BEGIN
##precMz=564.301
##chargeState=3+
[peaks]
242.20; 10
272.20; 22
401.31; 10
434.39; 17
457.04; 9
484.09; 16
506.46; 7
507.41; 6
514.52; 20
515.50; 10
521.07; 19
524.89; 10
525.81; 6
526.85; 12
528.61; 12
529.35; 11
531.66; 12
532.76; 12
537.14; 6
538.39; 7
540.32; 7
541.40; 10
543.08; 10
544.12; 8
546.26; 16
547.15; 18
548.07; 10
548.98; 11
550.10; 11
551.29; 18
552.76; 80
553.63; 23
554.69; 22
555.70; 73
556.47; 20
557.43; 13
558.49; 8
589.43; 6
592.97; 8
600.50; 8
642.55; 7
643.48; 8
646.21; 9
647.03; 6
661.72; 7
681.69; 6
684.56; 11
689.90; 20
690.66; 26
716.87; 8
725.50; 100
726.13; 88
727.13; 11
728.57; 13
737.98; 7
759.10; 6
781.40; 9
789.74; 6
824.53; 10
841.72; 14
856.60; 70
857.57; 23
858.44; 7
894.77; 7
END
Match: LQAGHESTPQKLPER - very strong, 99%
PTMs: none; Calculated mass: 1689.8798 Da; Intensity explained: 21%; Backbone bonds with an ion: 10 of 14; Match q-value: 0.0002; Protein: Uncharacterized protein (SELMODRAFT_410905, D8RG88); Protein positions: 229-243; Observed mass: 1689.881 Da
Peak assignments: 401.31 [y(3)], 642.55 [y(5)], 434.39 [y(7)^2+], 528.61 [y(9)^2+], 592.97 [y(10)^2+], 689.90 [y(12)^2+], 725.50 [y(13)^2+], 789.74 [y(14)^2+], 526.85 [y(14)^3+], 242.20 [b(2)], 824.53 [b(8)], 589.43 [b(11)^2+], 646.21 [b(12)^2+], 759.10 [b(14)^2+]

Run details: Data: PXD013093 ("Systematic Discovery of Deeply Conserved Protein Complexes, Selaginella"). The sample material stems from Selaginella moellendorffii. Experimental condition: run type: fraction series; material: green tissue; extract: native protein extract, size exclusion chromatography; fraction: SEC fraction 05. enzyme=trypsin. The peptides were measured on Orbitrap Fusion Lumos. Fragment masses are of low resolution, good to about 0.5 m/z.